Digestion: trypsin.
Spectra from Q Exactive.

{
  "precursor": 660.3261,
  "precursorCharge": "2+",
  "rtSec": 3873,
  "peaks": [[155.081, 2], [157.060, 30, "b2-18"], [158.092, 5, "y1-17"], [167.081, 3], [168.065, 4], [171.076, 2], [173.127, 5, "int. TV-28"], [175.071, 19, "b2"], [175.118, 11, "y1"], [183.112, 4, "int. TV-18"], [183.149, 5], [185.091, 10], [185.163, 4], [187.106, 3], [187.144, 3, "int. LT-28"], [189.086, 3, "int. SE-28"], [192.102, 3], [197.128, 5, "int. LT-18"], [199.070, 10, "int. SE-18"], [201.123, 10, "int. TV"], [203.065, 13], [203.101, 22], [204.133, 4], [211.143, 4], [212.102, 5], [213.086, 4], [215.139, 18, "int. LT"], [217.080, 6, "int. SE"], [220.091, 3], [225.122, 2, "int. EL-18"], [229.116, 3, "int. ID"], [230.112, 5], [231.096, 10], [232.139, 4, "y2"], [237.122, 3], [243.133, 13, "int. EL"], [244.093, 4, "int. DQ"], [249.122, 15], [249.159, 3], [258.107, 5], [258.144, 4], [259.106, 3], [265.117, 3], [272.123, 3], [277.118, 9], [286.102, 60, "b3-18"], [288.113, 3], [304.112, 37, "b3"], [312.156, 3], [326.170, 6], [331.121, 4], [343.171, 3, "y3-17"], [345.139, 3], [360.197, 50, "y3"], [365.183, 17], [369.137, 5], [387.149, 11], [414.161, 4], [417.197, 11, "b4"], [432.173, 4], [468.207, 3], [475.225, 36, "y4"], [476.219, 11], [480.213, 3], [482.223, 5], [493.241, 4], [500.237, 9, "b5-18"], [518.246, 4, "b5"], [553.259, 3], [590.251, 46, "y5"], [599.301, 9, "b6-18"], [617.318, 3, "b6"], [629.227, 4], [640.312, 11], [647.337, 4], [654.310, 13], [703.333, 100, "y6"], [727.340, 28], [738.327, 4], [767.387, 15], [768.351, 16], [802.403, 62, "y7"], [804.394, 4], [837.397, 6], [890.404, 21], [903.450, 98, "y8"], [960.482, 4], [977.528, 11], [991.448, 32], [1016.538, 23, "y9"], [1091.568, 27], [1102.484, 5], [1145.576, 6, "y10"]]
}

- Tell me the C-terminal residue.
  Arginine, written R.

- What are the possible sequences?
  SSELTVIDDQGR
Match confidence: confident

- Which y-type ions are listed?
  y1, y2, y3, y4, y5, y6, y7, y8, y9 and y10.

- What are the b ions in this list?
  b2, b3, b4, b5 and b6.

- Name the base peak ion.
  The m/z 703.333 peak is y6, meaning the last 6 residues (IDDQGR), charge 1+.